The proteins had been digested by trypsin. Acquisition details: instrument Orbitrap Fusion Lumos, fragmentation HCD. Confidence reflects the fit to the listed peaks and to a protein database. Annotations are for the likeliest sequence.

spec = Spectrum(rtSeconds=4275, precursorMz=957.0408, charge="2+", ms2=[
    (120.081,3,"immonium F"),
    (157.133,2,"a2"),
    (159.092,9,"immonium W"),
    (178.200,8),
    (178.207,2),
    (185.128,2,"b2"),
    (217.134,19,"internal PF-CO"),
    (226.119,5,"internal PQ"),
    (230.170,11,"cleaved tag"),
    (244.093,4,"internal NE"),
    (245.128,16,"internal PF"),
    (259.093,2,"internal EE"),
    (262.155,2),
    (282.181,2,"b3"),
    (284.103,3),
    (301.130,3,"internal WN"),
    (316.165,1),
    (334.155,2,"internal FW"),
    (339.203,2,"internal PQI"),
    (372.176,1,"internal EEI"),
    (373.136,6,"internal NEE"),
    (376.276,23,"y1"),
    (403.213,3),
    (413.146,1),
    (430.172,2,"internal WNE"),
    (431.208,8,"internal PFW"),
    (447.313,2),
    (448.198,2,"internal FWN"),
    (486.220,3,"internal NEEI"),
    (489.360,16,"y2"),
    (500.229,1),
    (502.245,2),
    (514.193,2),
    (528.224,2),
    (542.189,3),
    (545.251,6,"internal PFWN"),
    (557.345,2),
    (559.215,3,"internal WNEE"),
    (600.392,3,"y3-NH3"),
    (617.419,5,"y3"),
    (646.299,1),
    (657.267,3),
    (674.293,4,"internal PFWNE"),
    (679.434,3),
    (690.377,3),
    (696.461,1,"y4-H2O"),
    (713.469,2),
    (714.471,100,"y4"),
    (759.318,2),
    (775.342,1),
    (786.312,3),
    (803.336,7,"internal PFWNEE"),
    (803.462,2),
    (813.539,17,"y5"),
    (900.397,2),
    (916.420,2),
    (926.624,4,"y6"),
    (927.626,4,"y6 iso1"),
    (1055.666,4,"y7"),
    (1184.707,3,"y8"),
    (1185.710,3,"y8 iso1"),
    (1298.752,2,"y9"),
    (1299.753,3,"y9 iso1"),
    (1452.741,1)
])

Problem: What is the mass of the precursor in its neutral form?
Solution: In daltons, 1912.067, from (m/z − 1.00728) × 2.

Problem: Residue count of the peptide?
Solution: Residues: 14.

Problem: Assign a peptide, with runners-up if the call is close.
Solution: ALPFWNEEIVPQIK[TMT6plex] (prob. 99%)

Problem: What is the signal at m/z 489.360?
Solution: m/z 489.360 represents y2, namely the last 2 residues (IK), charge 1+.

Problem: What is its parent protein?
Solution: Phosphoglycerate mutase 1 (Pgam1, Q9DBJ1), residues 163 to 176.